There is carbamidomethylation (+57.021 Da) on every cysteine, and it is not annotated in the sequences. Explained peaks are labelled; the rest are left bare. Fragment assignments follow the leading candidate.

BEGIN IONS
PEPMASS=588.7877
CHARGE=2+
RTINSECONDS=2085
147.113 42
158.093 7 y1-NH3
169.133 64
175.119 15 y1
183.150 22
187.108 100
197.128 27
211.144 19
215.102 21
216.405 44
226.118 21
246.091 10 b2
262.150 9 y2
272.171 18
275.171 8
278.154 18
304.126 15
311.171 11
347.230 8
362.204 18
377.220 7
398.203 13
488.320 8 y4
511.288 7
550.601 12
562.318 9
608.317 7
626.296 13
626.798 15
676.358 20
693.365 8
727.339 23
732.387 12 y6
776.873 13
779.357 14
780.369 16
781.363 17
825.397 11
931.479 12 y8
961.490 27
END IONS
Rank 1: MNAQEDLLSR, 0.90
Modifications: none
Formula: C47H81N15O18S
Calculated mass: 1175.5605 Da
Precursor error: +0.3 ppm
Share of listed intensity explained: 10%

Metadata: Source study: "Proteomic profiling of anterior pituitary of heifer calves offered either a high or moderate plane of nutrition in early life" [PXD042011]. Biological source: Bos taurus. Sample conditions: material: anterior pituitary; time: 21 weeks of age. Proteins were digested with trypsin. Recorded with HCD fragmentation (instrument: Q Exactive HF).